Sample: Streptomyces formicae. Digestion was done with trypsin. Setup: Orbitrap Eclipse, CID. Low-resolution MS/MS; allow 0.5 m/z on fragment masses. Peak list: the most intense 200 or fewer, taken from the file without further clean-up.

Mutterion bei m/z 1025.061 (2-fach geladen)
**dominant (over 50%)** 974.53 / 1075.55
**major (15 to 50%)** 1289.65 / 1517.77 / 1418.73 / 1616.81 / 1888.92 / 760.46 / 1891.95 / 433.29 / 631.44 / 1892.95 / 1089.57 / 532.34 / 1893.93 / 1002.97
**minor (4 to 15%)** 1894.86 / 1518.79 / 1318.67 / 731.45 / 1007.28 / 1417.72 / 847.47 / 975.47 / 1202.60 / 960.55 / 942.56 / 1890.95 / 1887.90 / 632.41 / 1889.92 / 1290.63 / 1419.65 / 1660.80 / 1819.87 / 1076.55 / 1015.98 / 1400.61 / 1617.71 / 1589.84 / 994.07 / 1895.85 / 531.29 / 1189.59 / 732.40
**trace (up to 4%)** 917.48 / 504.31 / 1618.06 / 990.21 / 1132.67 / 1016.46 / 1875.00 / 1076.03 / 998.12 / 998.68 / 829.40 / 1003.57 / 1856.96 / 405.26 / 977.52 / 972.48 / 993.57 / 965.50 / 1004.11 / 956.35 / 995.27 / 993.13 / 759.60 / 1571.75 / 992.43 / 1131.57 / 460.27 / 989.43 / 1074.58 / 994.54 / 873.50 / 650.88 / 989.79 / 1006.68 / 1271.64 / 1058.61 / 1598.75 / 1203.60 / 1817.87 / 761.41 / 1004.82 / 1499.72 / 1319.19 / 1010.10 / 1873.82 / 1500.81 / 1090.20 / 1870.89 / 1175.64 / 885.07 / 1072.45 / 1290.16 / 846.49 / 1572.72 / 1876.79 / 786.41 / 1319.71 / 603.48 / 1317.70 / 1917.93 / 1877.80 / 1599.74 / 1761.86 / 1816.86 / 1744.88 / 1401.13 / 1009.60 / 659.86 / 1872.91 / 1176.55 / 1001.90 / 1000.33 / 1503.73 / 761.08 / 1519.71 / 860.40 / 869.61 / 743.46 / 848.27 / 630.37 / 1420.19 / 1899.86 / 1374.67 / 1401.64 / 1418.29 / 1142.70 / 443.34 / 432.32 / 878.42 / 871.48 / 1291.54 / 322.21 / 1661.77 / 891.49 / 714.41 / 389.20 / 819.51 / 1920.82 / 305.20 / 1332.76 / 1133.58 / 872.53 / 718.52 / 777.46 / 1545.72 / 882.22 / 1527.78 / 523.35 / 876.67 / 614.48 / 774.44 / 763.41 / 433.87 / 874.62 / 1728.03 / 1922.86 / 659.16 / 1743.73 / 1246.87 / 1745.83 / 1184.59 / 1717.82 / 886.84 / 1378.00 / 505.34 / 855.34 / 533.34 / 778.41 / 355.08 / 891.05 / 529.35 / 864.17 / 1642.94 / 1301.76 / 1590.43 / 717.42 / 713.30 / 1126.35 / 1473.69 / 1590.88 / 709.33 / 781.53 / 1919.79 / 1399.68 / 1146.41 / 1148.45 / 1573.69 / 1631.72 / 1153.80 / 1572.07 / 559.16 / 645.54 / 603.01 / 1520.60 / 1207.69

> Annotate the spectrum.
460.27  y4
531.29  y5
632.41  y6
731.45  y7
917.48  y9
974.53  y10
1089.57  y11
1202.60  y12
1289.65  y13
1418.73  y14
1517.77  y15
759.60  y15++
1616.81  y16
433.29  b1
532.34  b2
631.44  b3
760.46  b4
847.47  b5
960.55  b6
1075.55  b7
1132.67  b8
1189.59  b9
1318.67  b10
1417.72  b11
1589.84  b13
1660.80  b14
1875.00  b16
1271.64  y13-H2O
829.40  b5-H2O
942.56  b6-H2O
1571.75  b13-H2O
1856.96  b16-H2O
405.26  a1
504.31  a2
1015.98  precursor-H2O++
533.34  b2 isotope
848.27  b5 isotope
975.47  y10 isotope
1133.58  b8 isotope
1203.60  y12 isotope
1419.65  y14 isotope
1617.71  y16 isotope
1661.77  b14 isotope

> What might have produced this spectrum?
* (+304.21)-QVVESLDGGEVTAATLR (0.99)